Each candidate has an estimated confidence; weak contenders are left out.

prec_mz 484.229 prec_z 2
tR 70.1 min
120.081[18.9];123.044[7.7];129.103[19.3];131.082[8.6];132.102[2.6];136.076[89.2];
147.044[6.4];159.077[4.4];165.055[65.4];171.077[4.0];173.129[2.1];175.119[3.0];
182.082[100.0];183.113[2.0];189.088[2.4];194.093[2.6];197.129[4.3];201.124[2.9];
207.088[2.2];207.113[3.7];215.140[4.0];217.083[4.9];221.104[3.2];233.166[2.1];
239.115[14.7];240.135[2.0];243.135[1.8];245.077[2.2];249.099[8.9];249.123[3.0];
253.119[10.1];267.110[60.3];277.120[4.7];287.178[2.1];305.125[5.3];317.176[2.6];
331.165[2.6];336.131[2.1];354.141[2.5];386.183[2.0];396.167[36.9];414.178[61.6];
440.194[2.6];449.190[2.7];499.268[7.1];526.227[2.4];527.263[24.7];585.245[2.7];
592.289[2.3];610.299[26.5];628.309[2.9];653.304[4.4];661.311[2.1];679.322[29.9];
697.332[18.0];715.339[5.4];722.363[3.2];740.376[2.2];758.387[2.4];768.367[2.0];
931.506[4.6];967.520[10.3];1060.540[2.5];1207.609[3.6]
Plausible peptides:
1) HEFLTSAY: 99%
Mods: none | Chemical formula: C45H62N10O14 | Calculated mass: 966.4447 Da | Explained intensity: 69% | Organism: Homo sapiens | Residues the ladder does not order: H1-E2
Marked peaks: 182.082 y1+ +Y; 253.119 y2+ +A; 267.110 b2+ +HE; 414.178 b3+ +F; 527.263 b4+ +L; 628.309 b5+ +T; 715.339 b6+ +S; 249.099 b2-H2O+; 396.167 b3-H2O+; 610.299 b5-H2O+; 697.332 b6-H2O+; 768.367 b7-H2O+; 239.115 a2+; 386.183 a3+; 499.268 a4+; 131.082 internal-SA-CO; 159.077 internal-SA; 171.077 internal-TS-H2O; 189.088 internal-TS; 197.129 internal-LT-H2O; 215.140 internal-LT; 249.123 internal-EF-CO; 277.120 internal-EF; 120.081 imm. F; 136.076 imm. Y

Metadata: The biological source of the sample is Homo sapiens. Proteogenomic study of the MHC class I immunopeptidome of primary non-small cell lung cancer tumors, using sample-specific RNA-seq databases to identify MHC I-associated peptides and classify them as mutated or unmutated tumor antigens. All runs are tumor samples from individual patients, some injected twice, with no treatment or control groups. The sample: material: lung tumor tissue; clinical group: non-small cell lung carcinoma; extract: MHC class I immunoprecipitation (W6/32), eluted peptides. The peptides were analyzed without enzymatic digestion. Spectra from orbitrap.